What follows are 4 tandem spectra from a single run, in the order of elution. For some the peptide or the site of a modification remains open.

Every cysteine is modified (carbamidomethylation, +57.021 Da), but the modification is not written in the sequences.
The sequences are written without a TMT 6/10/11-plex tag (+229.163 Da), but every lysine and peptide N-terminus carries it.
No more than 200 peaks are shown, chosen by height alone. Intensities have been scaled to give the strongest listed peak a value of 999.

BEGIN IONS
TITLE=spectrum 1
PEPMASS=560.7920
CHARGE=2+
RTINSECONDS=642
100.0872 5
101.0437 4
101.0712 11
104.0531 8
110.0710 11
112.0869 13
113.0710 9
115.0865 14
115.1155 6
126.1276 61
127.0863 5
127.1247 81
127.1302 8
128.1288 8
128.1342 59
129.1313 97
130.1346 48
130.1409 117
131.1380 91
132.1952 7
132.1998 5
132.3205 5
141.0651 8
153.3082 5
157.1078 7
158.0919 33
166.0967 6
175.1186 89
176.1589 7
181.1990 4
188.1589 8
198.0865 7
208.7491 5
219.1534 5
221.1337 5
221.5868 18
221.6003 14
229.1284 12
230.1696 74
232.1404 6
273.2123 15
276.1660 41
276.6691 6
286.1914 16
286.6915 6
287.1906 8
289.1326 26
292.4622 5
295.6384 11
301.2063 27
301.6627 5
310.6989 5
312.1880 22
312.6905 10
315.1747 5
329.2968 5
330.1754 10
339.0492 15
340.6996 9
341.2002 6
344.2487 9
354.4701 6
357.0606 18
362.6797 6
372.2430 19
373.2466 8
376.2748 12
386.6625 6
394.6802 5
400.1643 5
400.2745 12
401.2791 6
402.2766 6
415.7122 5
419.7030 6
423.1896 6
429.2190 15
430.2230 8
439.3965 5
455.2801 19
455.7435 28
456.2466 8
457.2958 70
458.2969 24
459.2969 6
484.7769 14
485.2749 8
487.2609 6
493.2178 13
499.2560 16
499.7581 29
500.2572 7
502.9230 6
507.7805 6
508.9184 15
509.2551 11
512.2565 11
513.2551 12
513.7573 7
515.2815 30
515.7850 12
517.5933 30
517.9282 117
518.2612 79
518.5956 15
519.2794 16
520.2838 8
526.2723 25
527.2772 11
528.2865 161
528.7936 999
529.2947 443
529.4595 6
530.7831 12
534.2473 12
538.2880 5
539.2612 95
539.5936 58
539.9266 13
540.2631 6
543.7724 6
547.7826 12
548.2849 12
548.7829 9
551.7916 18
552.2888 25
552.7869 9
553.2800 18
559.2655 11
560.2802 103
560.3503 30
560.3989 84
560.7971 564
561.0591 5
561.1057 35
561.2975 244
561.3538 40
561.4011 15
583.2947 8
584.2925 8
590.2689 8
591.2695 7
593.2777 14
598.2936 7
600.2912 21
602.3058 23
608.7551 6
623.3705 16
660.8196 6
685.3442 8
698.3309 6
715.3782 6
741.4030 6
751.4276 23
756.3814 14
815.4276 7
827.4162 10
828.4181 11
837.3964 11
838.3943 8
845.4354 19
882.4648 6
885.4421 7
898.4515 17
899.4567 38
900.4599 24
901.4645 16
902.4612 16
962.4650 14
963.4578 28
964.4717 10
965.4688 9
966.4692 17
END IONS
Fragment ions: 175.1186 y1 +R, 602.3058 y5, 301.2063 b1 +A, 372.2430 b2 +A, 519.2794 b3 +M[Oxidation], 815.4276 b6 +PAQ, 157.1078 y1-H2O, 158.0919 y1-NH3, 289.1326 y2-NH3, 685.3442 y6-CH4SO, 756.3814 y7-CH4SO, 455.2801 b3-CH4SO, 623.3705 b5-CH4SO, 751.4276 b6-CH4SO, 882.4648 b7-CH4SO, 273.2123 a1, 344.2487 a2, 528.7936 parent-CH4SO(2+), 551.7916 parent-H2O(2+), 101.0712 imm Q, 104.0531 imm M, 112.0869 imm R-NH3, 230.1696 tag ion, 126.1276 reporter ion, 127.1247 reporter ion, 127.1302 reporter ion, 128.1288 reporter ion, 128.1342 reporter ion, 129.1313 reporter ion, 130.1346 reporter ion, 130.1409 reporter ion, 131.1380 reporter ion, 373.2466 b2 isotope, 520.2838 b3 isotope, 529.2947 parent-CH4SO(2+) isotope, 552.2888 parent-H2O(2+) isotope, 552.7869 parent-H2O(2+) 2nd isotope
ID: AAM[Oxidation]PAQMR, very likely

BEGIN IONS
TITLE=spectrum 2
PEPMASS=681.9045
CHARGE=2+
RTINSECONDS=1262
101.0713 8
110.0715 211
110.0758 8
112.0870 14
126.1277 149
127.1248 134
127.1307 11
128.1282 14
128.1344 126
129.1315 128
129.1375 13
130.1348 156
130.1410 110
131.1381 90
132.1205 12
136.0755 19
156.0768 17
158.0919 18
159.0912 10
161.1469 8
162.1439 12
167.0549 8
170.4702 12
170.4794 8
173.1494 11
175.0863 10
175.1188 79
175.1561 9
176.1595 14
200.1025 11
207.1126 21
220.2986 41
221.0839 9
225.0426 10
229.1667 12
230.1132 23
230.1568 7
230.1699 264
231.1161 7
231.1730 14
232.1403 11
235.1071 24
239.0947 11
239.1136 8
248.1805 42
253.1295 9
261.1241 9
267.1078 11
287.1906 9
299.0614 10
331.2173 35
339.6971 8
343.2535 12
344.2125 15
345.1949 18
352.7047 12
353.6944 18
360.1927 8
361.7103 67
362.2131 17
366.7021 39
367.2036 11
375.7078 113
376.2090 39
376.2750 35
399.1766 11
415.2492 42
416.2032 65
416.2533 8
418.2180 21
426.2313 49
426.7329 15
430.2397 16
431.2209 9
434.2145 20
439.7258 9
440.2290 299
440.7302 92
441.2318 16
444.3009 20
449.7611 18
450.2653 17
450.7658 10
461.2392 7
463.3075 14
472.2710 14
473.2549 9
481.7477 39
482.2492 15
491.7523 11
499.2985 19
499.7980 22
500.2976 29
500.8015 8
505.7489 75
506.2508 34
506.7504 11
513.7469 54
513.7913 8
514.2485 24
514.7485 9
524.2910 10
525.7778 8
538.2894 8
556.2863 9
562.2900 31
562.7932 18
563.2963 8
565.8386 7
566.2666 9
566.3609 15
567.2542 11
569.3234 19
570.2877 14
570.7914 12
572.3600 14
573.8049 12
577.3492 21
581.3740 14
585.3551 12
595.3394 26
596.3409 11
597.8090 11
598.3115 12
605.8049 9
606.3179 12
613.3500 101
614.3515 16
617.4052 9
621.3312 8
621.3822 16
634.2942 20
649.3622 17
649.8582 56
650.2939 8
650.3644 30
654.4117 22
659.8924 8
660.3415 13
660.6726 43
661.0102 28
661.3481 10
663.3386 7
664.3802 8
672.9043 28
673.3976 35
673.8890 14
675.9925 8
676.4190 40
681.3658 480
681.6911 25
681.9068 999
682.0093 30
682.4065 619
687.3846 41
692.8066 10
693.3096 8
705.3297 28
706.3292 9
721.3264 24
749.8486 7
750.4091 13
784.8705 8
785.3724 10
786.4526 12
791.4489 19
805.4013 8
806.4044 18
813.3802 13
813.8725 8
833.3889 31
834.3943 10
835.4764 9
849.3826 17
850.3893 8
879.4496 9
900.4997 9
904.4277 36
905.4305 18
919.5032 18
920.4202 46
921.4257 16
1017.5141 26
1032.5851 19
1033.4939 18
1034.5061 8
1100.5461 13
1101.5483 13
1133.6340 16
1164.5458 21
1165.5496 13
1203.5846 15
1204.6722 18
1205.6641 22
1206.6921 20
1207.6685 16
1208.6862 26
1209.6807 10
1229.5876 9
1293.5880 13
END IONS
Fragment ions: 376.2750 y1 +K, 463.3075 y2 +S, 577.3492 y3 +N, 676.4190 y4 +V, 791.4489 y5 +D, 919.5032 y6 +Q, 1032.5851 y7 +L, 331.2173 b1 +T, 444.3009 b2 +L, 572.3600 b3 +Q, 687.3846 b4 +D, 786.4526 b5 +V, 900.4997 b6 +N, 681.9068 parent(2+), 101.0713 imm Q, 230.1699 tag ion, 126.1277 reporter ion, 127.1248 reporter ion, 127.1307 reporter ion, 128.1282 reporter ion, 128.1344 reporter ion, 129.1315 reporter ion, 129.1375 reporter ion, 130.1348 reporter ion, 130.1410 reporter ion, 131.1381 reporter ion, 231.1730 tag ion isotope, 682.4065 parent(2+) isotope
ID: TLQDVNSK, very likely
Looks chimeric with: NAPTHEM[Oxidation]LAQASEWGR/3 at m/z 681.67, with 175.1188 y1, 232.1403 y2, 415.2492 b2, 418.2180 y3, 613.3500 b4, 634.2942 y5, 705.3297 y6, 750.4091 b5, 833.3889 y7, 879.4496 b6, 904.4277 y8, 1017.5141 y9, 1164.5458 y10, 1293.5880 y11

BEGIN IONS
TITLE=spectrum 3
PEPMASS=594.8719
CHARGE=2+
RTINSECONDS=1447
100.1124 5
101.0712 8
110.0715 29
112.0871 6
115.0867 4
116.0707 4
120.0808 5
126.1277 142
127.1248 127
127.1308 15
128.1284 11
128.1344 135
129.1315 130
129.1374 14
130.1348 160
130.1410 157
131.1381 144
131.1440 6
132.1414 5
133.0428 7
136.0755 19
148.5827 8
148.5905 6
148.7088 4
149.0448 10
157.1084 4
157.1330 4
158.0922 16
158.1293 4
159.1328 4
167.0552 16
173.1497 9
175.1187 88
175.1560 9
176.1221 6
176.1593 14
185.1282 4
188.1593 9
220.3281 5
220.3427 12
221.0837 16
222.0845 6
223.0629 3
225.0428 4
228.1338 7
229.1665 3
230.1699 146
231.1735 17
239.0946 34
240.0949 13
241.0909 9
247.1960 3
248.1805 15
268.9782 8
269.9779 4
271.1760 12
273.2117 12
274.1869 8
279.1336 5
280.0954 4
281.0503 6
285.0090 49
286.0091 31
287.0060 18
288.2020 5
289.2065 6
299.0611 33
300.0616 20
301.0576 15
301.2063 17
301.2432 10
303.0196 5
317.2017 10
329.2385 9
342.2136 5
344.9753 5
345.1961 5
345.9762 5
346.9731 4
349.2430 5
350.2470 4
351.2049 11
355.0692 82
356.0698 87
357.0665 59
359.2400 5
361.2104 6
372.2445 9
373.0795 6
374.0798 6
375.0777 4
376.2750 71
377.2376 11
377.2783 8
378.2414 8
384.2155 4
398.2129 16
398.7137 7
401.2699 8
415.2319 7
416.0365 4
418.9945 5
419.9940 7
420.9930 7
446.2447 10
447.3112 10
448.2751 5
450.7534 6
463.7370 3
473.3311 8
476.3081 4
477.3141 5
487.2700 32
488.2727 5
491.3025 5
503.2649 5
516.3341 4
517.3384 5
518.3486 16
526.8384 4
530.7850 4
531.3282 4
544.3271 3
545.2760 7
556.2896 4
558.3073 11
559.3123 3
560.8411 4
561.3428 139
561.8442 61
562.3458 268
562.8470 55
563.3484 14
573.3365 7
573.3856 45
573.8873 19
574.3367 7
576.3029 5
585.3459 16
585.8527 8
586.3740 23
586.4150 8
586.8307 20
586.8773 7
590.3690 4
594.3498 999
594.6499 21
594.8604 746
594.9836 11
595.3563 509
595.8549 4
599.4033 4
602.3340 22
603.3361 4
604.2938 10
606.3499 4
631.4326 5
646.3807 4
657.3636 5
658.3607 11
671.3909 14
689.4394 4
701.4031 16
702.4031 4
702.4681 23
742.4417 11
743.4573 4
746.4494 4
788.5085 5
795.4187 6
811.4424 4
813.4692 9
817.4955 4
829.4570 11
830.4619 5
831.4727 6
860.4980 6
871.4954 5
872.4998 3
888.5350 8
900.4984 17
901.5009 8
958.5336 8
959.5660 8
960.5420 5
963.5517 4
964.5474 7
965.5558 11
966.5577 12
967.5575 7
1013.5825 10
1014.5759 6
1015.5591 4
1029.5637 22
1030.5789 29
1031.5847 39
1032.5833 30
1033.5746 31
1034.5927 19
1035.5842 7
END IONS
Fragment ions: 376.2750 y1 +K, 447.3112 y2 +A, 631.4326 y4 +AI, 888.5350 y6 +EQ, 301.2063 b1 +A, 558.3073 b3 +EQ, 813.4692 b6 +AIA, 273.2117 a1, 101.0712 imm Q, 230.1699 tag ion, 126.1277 reporter ion, 127.1248 reporter ion, 127.1308 reporter ion, 128.1284 reporter ion, 128.1344 reporter ion, 129.1315 reporter ion, 129.1374 reporter ion, 130.1348 reporter ion, 130.1410 reporter ion, 131.1381 reporter ion, 131.1440 reporter ion, 132.1414 reporter ion isotope, 231.1735 tag ion isotope, 377.2783 y1 isotope, 559.3123 b3 isotope
ID: AEQAIAK, long shot or AEQIAAK, long shot or AAEVAAAK, long shot

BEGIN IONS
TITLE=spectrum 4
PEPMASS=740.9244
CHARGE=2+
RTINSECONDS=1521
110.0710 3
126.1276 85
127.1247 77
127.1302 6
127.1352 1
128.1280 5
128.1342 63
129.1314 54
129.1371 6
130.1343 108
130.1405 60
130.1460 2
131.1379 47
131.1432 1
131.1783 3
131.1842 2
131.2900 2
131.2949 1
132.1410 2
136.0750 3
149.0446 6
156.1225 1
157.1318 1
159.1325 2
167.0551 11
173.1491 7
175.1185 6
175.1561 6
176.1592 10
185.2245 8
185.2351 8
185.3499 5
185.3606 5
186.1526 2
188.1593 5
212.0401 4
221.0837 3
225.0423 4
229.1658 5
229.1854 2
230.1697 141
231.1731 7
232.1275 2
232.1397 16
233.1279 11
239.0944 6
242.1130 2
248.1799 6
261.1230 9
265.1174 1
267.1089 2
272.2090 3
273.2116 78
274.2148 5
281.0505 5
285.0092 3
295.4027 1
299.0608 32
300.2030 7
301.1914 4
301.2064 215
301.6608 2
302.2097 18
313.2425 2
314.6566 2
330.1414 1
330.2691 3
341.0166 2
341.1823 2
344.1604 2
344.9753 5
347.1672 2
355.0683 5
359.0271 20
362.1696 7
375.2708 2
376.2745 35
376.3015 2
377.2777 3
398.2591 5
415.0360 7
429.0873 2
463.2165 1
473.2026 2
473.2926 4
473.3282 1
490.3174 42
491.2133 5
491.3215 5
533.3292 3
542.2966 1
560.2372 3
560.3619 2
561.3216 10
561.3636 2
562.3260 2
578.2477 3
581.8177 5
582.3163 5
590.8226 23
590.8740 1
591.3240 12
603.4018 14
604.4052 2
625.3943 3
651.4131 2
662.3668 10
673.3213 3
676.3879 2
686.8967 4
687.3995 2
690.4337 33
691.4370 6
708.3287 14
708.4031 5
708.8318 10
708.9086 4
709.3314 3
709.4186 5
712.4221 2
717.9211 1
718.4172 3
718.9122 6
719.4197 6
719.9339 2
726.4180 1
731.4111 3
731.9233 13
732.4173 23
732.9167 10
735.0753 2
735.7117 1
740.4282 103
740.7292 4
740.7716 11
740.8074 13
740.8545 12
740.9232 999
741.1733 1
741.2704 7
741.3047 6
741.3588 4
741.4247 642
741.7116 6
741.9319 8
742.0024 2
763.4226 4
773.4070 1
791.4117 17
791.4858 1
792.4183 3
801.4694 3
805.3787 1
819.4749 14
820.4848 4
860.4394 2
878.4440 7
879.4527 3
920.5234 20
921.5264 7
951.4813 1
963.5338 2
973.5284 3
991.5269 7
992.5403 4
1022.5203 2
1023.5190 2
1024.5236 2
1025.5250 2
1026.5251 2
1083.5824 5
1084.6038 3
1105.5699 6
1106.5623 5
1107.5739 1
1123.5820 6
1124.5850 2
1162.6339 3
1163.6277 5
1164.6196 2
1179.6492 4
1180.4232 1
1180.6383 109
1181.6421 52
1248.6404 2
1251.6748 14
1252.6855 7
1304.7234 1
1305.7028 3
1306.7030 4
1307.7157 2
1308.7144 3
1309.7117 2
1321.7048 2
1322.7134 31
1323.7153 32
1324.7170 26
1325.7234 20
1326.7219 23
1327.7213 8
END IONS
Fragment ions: 376.2745 y1 +K, 490.3174 y2 +N, 603.4018 y3 +I, 690.4337 y4 +S, 819.4749 y5 +E, 920.5234 y6 +T, 1083.5824 y7 +Y, 542.2966 y7(2+), 1180.6383 y8 +P, 590.8226 y8(2+), 301.2064 b1 +A, 398.2591 b2 +P, 561.3216 b3 +Y, 662.3668 b4 +T, 791.4117 b5 +E, 878.4440 b6 +S, 991.5269 b7 +I, 1105.5699 b8 +N, 473.2926 y2-NH3, 801.4694 y5-H2O, 1162.6339 y8-H2O, 581.8177 y8-H2O(2+), 773.4070 b5-H2O, 860.4394 b6-H2O, 273.2116 a1, 533.3292 a3, 963.5338 a7, 731.9233 parent-H2O(2+), 740.9232 parent(2+), 233.1279 int PY-CO, 261.1230 int PY, 265.1174 int YT, 344.1604 int PYT-H2O, 362.1696 int PYT, 491.2133 int PYTE, 578.2477 int PYTES, 136.0750 imm Y, 230.1697 tag ion, 126.1276 reporter ion, 127.1247 reporter ion, 127.1302 reporter ion, 127.1352 reporter ion, 128.1280 reporter ion, 128.1342 reporter ion, 129.1314 reporter ion, 129.1371 reporter ion, 130.1343 reporter ion, 130.1405 reporter ion, 130.1460 reporter ion, 131.1379 reporter ion, 131.1432 reporter ion, 231.1731 tag ion isotope, 274.2148 a1 isotope, 302.2097 b1 isotope, 377.2777 y1 isotope, 491.3215 y2 isotope, 562.3260 b3 isotope, 582.3163 y8-H2O(2+) isotope, 591.3240 y8(2+) isotope, 604.4052 y3 isotope, 691.4370 y4 isotope, 792.4183 b5 isotope, 820.4848 y5 isotope, 879.4527 b6 isotope, 921.5264 y6 isotope, 1181.6421 y8 isotope
ID: APYTESINK, near certain

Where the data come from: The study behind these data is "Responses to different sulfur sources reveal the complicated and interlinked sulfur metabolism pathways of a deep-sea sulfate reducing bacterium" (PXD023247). The origin of the sample is Oceanidesulfovibrio marinus. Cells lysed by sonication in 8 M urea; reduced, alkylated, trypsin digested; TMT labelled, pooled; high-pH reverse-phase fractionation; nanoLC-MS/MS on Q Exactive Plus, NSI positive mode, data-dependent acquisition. Proteins were cut into peptides with trypsin. Spectra from Q Exactive Plus, fragmentation method HCD.